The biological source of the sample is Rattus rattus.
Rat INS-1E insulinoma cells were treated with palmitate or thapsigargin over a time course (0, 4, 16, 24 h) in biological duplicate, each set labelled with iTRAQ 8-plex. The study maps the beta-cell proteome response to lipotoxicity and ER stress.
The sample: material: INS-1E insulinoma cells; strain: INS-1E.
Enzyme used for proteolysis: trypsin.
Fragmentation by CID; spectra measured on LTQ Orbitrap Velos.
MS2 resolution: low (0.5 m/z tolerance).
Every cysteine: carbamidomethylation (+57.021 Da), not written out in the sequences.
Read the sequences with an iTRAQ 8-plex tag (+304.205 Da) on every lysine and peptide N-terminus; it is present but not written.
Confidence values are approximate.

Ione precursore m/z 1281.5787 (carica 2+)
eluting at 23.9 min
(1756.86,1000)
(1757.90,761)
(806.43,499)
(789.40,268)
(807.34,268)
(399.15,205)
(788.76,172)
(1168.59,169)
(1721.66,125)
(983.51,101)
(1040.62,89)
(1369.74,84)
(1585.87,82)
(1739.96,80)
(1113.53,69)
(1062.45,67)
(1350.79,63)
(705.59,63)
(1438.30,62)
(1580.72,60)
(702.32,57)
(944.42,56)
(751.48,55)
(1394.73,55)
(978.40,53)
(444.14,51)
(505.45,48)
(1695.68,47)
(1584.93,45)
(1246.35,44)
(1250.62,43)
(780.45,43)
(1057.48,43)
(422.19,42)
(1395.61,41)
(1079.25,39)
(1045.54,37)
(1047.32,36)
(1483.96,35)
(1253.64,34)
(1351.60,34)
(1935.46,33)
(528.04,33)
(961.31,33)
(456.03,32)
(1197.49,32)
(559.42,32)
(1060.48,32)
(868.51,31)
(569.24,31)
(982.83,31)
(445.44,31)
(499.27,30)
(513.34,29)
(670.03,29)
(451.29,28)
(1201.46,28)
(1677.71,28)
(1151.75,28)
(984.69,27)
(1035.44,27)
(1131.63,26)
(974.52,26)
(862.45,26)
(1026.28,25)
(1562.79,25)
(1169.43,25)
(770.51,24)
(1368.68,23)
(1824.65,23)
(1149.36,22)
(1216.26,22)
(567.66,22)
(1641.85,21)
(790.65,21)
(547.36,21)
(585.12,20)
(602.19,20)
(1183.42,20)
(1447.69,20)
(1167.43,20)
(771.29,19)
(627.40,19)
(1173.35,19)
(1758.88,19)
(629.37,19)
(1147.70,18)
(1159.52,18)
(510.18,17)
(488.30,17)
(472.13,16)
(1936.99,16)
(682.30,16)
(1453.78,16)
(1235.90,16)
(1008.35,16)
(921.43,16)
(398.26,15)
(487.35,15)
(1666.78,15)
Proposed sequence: AHNLQDGQISDTGDPGEDSTSN
Chance of being right: 0.99
Molecular formula: C95[13C]7H160N31[15N]O45
Calculated monoisotopic mass: 2561.1421 Da
Mass error: +0.3 ppm
Intensity explained: 58%
Order not fixed by the main ion series: A1-H2, L4-Q5, I9-S10, D11-T12, P15-N22
Assignments:
* 513.34 = b2
* 627.40 = b3
* 789.40 = y8-17
* 806.43 = y8
* 807.34 = y8 M+1
* 868.51 = b5
* 921.43 = y9
* 961.31 = y10-17
* 978.40 = y10
* 983.51 = b6
* 984.69 = b6 M+1
* 1040.62 = b7
* 1062.45 = y11-17
* 1151.75 = b8-17
* 1168.59 = b8
* 1169.43 = b8 M+1
* 1253.64 = a9
* 1350.79 = b10-18
* 1351.60 = b10-18 M+1
* 1368.68 = b10
* 1394.73 = y14
* 1395.61 = y14 M+1
* 1584.93 = b12
* 1641.85 = b13
* 1677.71 = y17-17
* 1756.86 = b14
* 1757.90 = b14 M+1